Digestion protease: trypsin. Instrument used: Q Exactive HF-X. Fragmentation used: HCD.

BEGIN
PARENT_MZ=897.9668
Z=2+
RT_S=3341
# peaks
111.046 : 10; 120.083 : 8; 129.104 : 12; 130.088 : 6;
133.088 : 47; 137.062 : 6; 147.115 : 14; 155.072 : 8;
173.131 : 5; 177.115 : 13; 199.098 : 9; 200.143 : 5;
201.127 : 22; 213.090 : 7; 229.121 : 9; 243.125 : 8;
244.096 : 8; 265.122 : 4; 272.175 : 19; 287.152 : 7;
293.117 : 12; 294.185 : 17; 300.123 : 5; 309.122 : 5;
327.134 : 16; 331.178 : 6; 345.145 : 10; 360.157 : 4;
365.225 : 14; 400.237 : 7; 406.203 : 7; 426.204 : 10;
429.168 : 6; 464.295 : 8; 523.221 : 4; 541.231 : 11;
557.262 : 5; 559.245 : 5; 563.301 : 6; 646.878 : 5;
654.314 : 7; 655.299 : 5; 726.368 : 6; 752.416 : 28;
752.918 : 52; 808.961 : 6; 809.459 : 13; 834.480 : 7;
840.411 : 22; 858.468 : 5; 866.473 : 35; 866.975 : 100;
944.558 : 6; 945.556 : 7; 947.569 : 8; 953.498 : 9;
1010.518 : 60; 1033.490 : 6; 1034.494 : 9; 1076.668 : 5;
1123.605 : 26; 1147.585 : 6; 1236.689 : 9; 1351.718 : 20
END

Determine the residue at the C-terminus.
The residue is arginine (R).

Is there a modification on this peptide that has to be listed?
No modification to report.

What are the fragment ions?
1010.52: y8
1123.61: y9
840.41: y6
1351.72: y11
272.18: y2
327.13: b3-H2O
541.23: b5-H2O
345.15: b3
426.20: b4-H2O
1236.69: y10
953.50: y7
244.10: b2
654.31: b6-H2O
400.24: y3
726.37: y5
563.30: y4
559.25: b5
655.30: b6-NH3

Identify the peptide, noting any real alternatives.
ENTVDLLGINYYQPR, probability 0.99

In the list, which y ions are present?
y2, y3, y4, y5, y6, y7, y8, y9, y10 and y11.

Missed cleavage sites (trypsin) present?
Missed sites: 0.

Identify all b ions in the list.
b2, b3 and b5.